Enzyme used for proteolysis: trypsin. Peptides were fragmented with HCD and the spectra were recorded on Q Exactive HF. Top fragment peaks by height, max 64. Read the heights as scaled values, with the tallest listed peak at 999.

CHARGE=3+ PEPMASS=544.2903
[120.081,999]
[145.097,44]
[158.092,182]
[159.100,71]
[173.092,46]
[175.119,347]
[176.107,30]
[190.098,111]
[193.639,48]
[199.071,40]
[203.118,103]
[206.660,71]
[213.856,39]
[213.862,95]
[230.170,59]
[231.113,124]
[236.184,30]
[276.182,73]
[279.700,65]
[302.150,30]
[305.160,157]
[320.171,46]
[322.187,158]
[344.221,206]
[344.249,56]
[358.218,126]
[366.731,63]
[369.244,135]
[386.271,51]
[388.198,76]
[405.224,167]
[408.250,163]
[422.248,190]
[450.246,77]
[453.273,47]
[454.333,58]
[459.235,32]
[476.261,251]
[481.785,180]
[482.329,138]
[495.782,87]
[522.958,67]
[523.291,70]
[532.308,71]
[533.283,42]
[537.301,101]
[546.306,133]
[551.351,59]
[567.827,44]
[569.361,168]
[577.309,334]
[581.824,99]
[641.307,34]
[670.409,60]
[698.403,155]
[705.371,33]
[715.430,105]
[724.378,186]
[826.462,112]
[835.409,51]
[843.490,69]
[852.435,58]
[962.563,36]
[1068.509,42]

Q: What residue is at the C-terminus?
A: R = arginine.

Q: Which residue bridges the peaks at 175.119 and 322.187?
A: Measured gap 147.068 versus residue mass 147.068: a match to phenylalanine (F).

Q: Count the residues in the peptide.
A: Residues: 11.

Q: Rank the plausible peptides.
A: [TMT6plex]-RISEQFTAM[Oxidation]FR
Posterior probability: 0.99

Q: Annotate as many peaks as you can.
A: 120.081 -> imm(F), 145.097 -> TA-CO internal, 158.092 -> y1-NH3, 173.092 -> TA internal, 175.119 -> y1, 193.639 -> b1++, 230.170 -> whole tag, 305.160 -> y2-NH3, 322.187 -> y2, 358.218 -> b4++, 386.271 -> b1, 405.224 -> y3-CH4SO, 422.248 -> b5++, 476.261 -> y4-CH4SO, 482.329 -> b2-NH3, 495.782 -> b6++, 522.958 -> p-CH4SO+++, 523.291 -> p-CH4SO+++ M+1, 537.301 -> b7-H2O++, 546.306 -> b7++, 569.361 -> b3-NH3, 577.309 -> y5-CH4SO, 581.824 -> b8++, 641.307 -> y5, 698.403 -> b4-NH3, 715.430 -> b4, 724.378 -> y6-CH4SO, 826.462 -> b5-NH3, 843.490 -> b5, 852.435 -> y7-CH4SO, 1068.509 -> y9-CH4SO

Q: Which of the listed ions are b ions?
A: b1, b4, b5, b6, b7 and b8.